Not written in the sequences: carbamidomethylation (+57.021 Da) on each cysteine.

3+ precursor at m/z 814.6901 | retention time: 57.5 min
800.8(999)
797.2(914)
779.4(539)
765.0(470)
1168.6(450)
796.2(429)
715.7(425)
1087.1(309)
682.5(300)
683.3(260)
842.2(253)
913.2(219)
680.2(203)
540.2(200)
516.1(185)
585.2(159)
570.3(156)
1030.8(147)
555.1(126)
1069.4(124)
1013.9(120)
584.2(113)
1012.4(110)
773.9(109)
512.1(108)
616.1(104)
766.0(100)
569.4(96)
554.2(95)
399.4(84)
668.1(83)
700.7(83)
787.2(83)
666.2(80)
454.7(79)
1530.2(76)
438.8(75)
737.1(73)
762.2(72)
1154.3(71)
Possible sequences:
1. TEAGAGAAADPFASAAAVADDDDLYS (confidence 60%)
Observed mass: 2441.048 Da
Matched peaks: 842.2 (y7), 913.2 (y8), 1012.4 (y9), 1154.3 (y11), 680.2 (b16 2+), 715.7 (b17 2+), 765.0 (b18 2+), 800.8 (b19 2+), 1030.8 (b23 2+), 1087.1 (b24 2+), 1168.6 (b25 2+), 540.2 (b7-H2O), 797.2 (b10-H2O), 683.3 (b9-NH3 or y14-H2O 2+)

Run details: Sample origin: Oryza sativa. Sample conditions: material: undifferentiated cultured cells; extract: tryptic digest; fraction: SCX flow-through. The protein sample was treated with trypsin for digestion. How were the spectra acquired? On LTQ Orbitrap, using CID. MS2 resolution: low (0.5 m/z tolerance).